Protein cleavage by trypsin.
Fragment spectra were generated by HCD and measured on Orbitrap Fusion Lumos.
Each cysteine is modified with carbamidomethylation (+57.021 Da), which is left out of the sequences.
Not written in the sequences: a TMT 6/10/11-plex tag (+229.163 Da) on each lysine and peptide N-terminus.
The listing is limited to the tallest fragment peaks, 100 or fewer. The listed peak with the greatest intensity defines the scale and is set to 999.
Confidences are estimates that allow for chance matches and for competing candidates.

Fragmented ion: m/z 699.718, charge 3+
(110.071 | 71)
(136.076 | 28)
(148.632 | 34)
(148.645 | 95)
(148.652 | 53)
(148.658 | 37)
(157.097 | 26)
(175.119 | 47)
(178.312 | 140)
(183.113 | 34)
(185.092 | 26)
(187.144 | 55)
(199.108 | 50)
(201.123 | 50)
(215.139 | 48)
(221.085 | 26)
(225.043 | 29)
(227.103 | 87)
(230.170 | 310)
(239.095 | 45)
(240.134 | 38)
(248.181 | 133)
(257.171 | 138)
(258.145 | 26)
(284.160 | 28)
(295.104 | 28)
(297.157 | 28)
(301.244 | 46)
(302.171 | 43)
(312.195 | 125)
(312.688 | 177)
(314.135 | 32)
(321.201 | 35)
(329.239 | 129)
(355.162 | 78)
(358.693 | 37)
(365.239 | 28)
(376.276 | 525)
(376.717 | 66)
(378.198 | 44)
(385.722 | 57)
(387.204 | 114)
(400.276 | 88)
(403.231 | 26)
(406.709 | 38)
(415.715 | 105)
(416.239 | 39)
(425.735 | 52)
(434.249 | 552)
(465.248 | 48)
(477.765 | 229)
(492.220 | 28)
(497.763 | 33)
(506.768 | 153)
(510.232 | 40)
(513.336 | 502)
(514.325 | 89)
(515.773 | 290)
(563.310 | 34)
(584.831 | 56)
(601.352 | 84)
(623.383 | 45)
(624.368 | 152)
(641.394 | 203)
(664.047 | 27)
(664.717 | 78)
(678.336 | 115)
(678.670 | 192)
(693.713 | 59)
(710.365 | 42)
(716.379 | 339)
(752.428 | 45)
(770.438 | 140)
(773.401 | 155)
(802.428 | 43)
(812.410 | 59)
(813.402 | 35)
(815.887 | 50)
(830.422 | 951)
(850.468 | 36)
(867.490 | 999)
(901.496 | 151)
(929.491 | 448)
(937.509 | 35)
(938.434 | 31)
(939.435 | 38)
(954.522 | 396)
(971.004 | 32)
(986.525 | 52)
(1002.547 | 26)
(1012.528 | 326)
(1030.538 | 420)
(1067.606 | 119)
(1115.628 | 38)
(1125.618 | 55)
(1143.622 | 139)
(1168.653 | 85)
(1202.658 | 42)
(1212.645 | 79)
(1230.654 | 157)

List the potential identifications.
VANSDGGVTLSPEQHK (confidence 99%)

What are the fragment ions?
y1 +K 376.28; y2 +H 513.34; y2++ 257.17; y3 +Q 641.39; y3++ 321.20; y4 +E 770.44; y4++ 385.72; y5 +P 867.49; y5++ 434.25; y6 +S 954.52; y6++ 477.77; y7 +L 1067.61; y8 +T 1168.65; y8++ 584.83; b1 +V 329.24; b2 +A 400.28; b4 +NS 601.35; b5 +D 716.38; b6 +G 773.40; b7 +G 830.42; b8 +V 929.49; b9 +T 1030.54; b10 +L 1143.62; b11 +S 1230.65; y3-H2O 623.38; y3-NH3 624.37; y3-NH3++ 312.69; y4-H2O 752.43; y4-H2O++ 376.72; y5-NH3 850.47; y5-NH3++ 425.74; b7-H2O 812.41; b7-NH3 813.40; b9-H2O 1012.53; b10-H2O 1125.62; b11-H2O 1212.65; a1 301.24; a7 802.43; a8 901.50; a9 1002.55; a10 1115.63; a11 1202.66; precursor-H2O+++ 693.71; internal GV 157.10; internal VT-H2O 183.11; internal SP 185.09; internal TL-CO 187.14; internal PE-CO 199.11; internal VT 201.12; internal TL 215.14; internal PE 227.10; internal GVT-H2O 240.13; internal GVT 258.15; internal TLS-H2O 284.16; internal TLS 302.17; internal SPE 314.14; internal PEQ 355.16; internal PEQH 492.22; immonium H 110.07; intact tag 230.17

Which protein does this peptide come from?
Probable plastid-lipid-associated protein 8, chloroplastic (PAP8, Q941D3), residues 76 to 91 (other genes whose proteins hold it: 2).

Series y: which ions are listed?
y1, y2, y3, y4, y5, y6, y7 and y8.

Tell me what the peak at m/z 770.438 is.
m/z: 770.438 | Ion: y4 | Description: the last 4 residues (EQHK), charge 1+

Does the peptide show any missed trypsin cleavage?
Missed cleavages: none.